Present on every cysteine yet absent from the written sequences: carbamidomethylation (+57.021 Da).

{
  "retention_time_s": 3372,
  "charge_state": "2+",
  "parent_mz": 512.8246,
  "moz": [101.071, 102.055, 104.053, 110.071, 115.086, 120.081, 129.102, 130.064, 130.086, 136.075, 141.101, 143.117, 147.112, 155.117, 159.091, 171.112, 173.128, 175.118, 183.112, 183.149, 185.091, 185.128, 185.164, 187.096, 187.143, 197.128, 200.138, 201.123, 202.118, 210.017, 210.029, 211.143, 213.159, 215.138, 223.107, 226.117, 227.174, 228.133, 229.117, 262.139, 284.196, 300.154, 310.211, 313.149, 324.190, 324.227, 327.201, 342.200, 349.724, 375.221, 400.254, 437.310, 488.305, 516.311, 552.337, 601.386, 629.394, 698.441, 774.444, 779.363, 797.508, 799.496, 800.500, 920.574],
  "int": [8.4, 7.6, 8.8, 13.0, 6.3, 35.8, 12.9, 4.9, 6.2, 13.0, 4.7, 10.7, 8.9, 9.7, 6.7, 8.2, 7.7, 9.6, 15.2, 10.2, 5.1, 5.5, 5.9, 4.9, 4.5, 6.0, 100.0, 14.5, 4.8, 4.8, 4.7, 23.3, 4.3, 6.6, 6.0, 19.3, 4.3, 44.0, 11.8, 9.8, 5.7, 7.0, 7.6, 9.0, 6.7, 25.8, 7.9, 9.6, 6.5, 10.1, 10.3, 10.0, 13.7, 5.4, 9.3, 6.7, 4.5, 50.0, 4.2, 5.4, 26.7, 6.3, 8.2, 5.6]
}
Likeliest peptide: NIVPLLLDK (prob. 0.99)
Molecular formula: C48H85N11O13
Precursor mass error: +1.8 ppm
Share of listed intensity explained: 48%
Bond coverage: 7 of 8
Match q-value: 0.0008
Source protein: Syntaxin-binding protein 1-like isoform X1 (LOC116303454, A0A6P8IPR0)
Order not shown by the fragments: N1-I2
Peak annotations:
- y1-H2O, 129.102
- y1-NH3, 130.086
- y1, 147.112
- a2, 200.138
- b2, 228.133
- y2, 262.139
- IVP internal, 310.211
- PLL internal, 324.227
- b3, 327.201
- LLD internal, 342.200
- y6^2, 349.724
- y3, 375.221
- PLLL internal, 437.310
- y4, 488.305
- PLLLD internal, 552.337
- y5, 601.386
- y6, 698.441
- y7, 797.508

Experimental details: Sample species: Actinia fragacea. Experimental condition: extract: SDT buffer protein extract, trypsin digest. Digest: trypsin. Run on Q Exactive HF.